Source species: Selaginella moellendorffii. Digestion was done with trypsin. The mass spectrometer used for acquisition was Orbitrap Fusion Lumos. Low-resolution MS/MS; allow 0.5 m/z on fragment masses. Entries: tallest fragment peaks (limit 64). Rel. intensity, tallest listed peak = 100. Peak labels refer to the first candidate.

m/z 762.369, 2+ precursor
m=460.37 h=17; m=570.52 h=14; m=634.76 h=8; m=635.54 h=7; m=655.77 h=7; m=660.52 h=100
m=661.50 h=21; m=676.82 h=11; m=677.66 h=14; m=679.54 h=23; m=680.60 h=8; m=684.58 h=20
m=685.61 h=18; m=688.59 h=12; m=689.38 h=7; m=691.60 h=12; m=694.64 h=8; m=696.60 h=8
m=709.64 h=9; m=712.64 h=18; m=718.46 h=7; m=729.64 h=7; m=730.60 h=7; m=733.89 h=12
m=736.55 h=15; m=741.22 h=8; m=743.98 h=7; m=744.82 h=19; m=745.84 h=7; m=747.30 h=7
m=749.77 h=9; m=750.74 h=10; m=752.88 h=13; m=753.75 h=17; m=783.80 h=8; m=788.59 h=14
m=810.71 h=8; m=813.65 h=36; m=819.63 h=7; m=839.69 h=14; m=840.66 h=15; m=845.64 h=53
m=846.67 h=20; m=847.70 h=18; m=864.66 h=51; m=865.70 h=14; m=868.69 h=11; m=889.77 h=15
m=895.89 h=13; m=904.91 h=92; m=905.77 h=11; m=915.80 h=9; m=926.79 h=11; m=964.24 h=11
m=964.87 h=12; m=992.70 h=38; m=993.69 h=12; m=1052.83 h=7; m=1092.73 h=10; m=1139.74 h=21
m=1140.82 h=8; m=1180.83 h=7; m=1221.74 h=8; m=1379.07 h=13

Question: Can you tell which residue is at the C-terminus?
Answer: Arginine (R).

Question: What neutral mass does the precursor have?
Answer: The m/z less the proton mass (1.00728), all multiplied by 2, is 1522.723 Da.

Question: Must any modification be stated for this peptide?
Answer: No modifications to list.

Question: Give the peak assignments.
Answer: y9++ at 570.52 | y5 at 660.52 | b6 at 679.54 | b6 iso1 at 680.60 | y11++ at 691.60 | b7-H2O at 718.46 | b7 at 736.55 | precursor-H2O++ at 753.75 | y6 at 788.59 | y7 at 845.64 | y7 iso1 at 846.67 | b8 at 864.66 | b8 iso1 at 865.70 | y8 at 992.70 | y8 iso1 at 993.69 | b10 at 1092.73 | y9 at 1139.74 | y9 iso1 at 1140.82 | b11 at 1221.74

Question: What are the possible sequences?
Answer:
#1 AALEFFGQPMEQR (prob. 99%)

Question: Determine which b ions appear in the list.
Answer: b6, b7, b8, b10 and b11.

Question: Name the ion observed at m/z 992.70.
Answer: m/z 992.70: y8, the last 8 residues (FGQPMEQR), charge 1+.

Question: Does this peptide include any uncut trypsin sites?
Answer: None present.